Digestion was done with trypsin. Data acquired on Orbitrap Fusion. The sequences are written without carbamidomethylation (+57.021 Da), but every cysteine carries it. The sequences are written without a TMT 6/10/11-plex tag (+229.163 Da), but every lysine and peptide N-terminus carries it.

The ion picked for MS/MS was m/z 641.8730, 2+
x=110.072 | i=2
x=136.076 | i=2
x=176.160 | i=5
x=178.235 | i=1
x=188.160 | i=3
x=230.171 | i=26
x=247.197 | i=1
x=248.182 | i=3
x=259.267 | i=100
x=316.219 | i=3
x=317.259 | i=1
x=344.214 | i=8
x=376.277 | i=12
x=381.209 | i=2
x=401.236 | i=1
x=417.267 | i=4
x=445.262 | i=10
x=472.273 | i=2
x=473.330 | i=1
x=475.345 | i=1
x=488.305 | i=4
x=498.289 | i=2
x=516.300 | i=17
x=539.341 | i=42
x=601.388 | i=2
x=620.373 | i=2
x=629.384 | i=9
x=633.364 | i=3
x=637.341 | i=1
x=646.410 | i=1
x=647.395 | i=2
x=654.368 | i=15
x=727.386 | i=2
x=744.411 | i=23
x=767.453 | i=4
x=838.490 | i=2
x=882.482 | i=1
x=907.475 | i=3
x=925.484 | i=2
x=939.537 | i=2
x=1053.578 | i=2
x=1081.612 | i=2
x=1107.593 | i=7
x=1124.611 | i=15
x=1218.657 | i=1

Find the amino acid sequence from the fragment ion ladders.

The precursor at m/z 641.8730 with charge 2+ has a neutral mass of 1281.731 Da.

From a start of water plus a proton (19.018), the y ions read from the C-terminal end:
y1 376.277: +357.259 = K(+229.16)
y2 539.341: +163.064 = Y
y3 654.368: +115.027 = perhaps D
y4 767.453: +113.085 = L/I
y5 838.490: +71.037 = A
y6 939.537: +101.047 = T
From the last y ion up to MH+: 343.20 = N with the terminal +229.16

Reading from the N-terminal end, the b series starts at a proton (1.007):
b1 344.214: +343.207 = N with the terminal +229.16
b2 445.262: +101.048 = T
b3 516.300: +71.038 = A
b4 629.384: +113.084 = L/I
b5 744.411: +115.027 = perhaps D
b6 907.475: +163.064 = Y
MH+ less water exceeds the last b ion by 357.25, corresponding to K(+229.16)

Sequence with mass gaps: NTAL[gap 115.027]YK. L = Leu or Ile.

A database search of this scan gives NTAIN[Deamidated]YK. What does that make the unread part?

115.027: N[Deamidated], 115.027 by calculation
Whole peptide: calculated 1281.733 Da, measured 1281.731.

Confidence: almost certain, 99%
Peaks accounted for: 376.277 = y1 +K | 539.341 = y2 +Y | 654.368 = y3 +N[Deamidated] | 767.453 = y4 +I | 838.490 = y5 +A | 939.537 = y6 +T | 344.214 = b1 +N | 445.262 = b2 +T | 516.300 = b3 +A | 629.384 = b4 +I | 744.411 = b5 +N[Deamidated] | 907.475 = b6 +Y | 637.341 = y3-NH3 | 498.289 = b3-H2O | 727.386 = b5-NH3 | 316.219 = a1 | 417.267 = a2 | 488.305 = a3 | 601.388 = a4 | 633.364 = precursor-NH3(2+) | 136.076 = Imm-Y | 230.171 = whole tag